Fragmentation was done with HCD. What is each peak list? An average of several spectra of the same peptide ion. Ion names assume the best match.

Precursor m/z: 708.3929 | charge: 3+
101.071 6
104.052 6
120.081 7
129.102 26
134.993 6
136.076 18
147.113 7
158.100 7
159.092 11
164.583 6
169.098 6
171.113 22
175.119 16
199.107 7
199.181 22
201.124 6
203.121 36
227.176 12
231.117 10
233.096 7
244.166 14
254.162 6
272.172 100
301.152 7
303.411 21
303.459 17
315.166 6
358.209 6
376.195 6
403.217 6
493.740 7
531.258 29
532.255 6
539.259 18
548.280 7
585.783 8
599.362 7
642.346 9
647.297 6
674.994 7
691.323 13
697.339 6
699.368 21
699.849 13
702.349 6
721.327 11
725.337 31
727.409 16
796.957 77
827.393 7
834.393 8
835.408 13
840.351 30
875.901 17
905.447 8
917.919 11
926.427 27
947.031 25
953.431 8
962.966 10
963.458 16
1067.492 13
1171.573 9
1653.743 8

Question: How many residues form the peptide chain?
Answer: A total of 19 residues.

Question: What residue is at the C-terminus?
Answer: K, lysine.

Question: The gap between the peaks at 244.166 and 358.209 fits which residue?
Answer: The match is asparagine (N): gap 114.043, residue mass 114.043.

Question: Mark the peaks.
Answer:
147.113,y1
244.166,y2
358.209,y3
599.362,y5
727.409,y6
796.957,y14^2
947.031,y17^2
231.117,b2
531.258,b5
493.740,b9^2
642.346,b12^2
129.102,y1-H2O
203.121,a2
301.152,int GKD
101.071,Imm-Q
104.052,Imm-M
532.255,b5 isotope

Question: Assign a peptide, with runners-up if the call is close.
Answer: MVGKDPRSDIALIQIQNPK, 99%